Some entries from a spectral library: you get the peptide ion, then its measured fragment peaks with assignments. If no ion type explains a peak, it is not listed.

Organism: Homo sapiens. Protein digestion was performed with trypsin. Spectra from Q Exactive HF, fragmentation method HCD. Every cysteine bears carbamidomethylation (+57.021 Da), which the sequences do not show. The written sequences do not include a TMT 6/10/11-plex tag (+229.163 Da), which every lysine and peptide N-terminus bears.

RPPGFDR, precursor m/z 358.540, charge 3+
112.087	26	imm R-NH3
120.081	47	imm F
155.082	11	internal-PG
157.109	7	y1-H2O
158.092	16	y1-NH3
175.119	100	y1
193.639	8	b1++
230.170	60	whole tag
233.652	21	b2-NH3++
273.119	15	y2-NH3
290.146	11	y2
296.148	8	y5++
302.150	7	internal-PGF
319.203	11	b4++
344.675	7	y6++
417.177	11	internal-PGFD
437.214	18	y3
450.250	12	b6++
466.298	8	b2-NH3
477.210	8	y4-NH3
494.236	54	y4
514.230	12	internal-PPGFD
574.262	5	y5-NH3
591.289	50	y5
620.372	17	b4-NH3
670.332	5	y6-H2O
688.341	25	y6
Confidence: 99%

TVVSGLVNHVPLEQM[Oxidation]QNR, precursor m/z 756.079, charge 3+
110.072	100	imm H
175.119	6	y1
183.149	6	internal-PL-CO
211.144	4	internal-PL
214.119	2	internal-VN
224.114	7	internal-NH-CO
230.170	19	whole tag
252.109	7	internal-NH
272.135	2	y2-NH3
331.217	7	b1
340.186	4	internal-PLE
351.178	3	internal-VNH
402.291	3	a2
417.220	3	y3
430.286	16	b2
468.245	4	internal-PLEQ
501.360	3	a3
529.355	15	b3
568.835	7	b9++
616.387	10	b4
628.316	9	y5-CH4SO
655.398	5	b5-H2O
673.408	44	b5
758.497	14	a6
786.492	57	b6
857.566	3	a7
870.443	4	y7-CH4SO
885.561	29	b7
967.495	93	y8-CH4SO
971.609	5	a8
999.604	43	b8
1031.494	11	y8
1066.563	7	y9-CH4SO
Confidence: 99%

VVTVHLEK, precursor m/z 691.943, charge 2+
110.072	22	imm H
223.155	3	internal-HL-CO
230.170	100	whole tag
251.150	7	internal-HL
301.244	28	a1
329.238	45	b1
338.182	5	internal-TVH
376.276	31	y1
378.234	3	y4++
400.312	5	a2
428.307	27	b2
437.251	5	internal-VTVH
487.308	3	y2-H2O
501.361	5	a3
505.318	26	y2
511.344	10	b3-H2O
529.355	42	b3
600.428	7	a4
610.413	11	b4-H2O
618.402	30	y3
628.423	26	b4
737.487	8	a5
755.461	35	y4
765.482	19	b5
854.529	9	y5
878.566	6	b6
955.577	12	y6
1007.609	4	b7
1054.646	10	y7
Confidence: 99%

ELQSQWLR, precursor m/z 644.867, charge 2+
158.093	9	y1-NH3
159.092	18	imm W
175.119	29	y1
230.170	100	whole tag
331.217	8	a1
359.212	12	b1
409.220	6	y6++
472.297	7	b2
600.353	10	b3
687.388	8	b4
787.451	6	a5
815.446	13	b5
930.516	7	y7
Confidence: 99%

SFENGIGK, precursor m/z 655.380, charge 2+
120.081	12	imm F
172.072	2	internal-NG
230.170	100	whole tag
289.207	13	a1
317.202	31	b1
376.276	18	y1
433.297	39	y2
436.276	11	a2
446.260	4	b2-H2O
464.270	14	b2
546.381	6	y3
565.319	14	a3
575.301	2	b3-H2O
593.313	20	b3
603.403	19	y4
646.374	6	precursor-H2O++
679.362	4	a4
700.418	4	y5-NH3
707.356	21	b4
717.445	15	y5
736.383	4	a5
746.369	2	b5-H2O
764.377	32	b5
828.476	4	y6-H2O
846.488	8	y6
849.466	14	a6
877.462	14	b6
934.482	8	b7
993.555	9	y7
Confidence: 99%

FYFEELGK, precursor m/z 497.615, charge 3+
120.081	48	imm F
136.076	8	imm Y
230.170	50	whole tag
277.118	2	internal-FE
349.243	15	a1
376.275	16	y1
377.238	47	b1
433.297	100	y2
512.307	18	a2
540.302	60	b2
546.381	20	y3
549.289	2	y7-NH3++
657.414	4	y4-H2O
659.375	17	a3
675.424	5	y4
687.371	31	b3
788.418	14	a4
816.413	30	b4
917.462	6	a5
945.456	9	b5
Confidence: 99%